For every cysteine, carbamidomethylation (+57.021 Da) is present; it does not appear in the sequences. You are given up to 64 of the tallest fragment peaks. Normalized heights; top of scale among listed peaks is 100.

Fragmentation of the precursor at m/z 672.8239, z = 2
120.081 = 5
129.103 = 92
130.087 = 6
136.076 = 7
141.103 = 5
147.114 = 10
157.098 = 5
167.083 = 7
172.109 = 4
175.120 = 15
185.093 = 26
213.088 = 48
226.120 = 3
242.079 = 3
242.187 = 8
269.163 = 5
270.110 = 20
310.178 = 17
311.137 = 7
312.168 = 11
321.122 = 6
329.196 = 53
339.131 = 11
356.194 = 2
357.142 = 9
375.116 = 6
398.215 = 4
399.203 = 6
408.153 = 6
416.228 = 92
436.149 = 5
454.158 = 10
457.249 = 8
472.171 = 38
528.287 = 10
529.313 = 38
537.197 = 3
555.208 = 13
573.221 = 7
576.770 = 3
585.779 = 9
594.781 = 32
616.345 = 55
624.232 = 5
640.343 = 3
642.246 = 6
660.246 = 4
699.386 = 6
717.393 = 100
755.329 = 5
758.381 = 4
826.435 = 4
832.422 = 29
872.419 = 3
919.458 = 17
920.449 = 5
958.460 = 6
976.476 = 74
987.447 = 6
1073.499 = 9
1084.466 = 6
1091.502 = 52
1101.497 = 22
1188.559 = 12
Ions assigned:
mz,ion
175.120,y1
329.196,y3
416.228,y4
529.313,y5
616.345,y6
717.393,y7
832.422,y8
919.458,y9
976.476,y10
1091.502,y11
1188.559,y12
594.781,y12++
157.098,b2
312.168,y3-NH3
398.215,y4-H2O
399.203,y4-NH3
699.386,y7-H2O
958.460,y10-H2O
1073.499,y11-H2O
585.779,y12-H2O++
129.103,a2
167.083,int. SP-H2O
185.093,int. SP
213.088,int. PD
270.110,int. PDG
357.142,int. PDGS
375.116,int. DGSD
472.171,int. PDGSD
573.221,int. PDGSDT
Shortlist:
1. GVPDGSDTSISPGR 99%
Modifications: none; Calculated mass: 1343.6317 Da; Matched intensity: 79%; Neutral mass: 1343.633 Da

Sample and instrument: Origin (species): Homo sapiens. Fragmentation was carried out by HCD.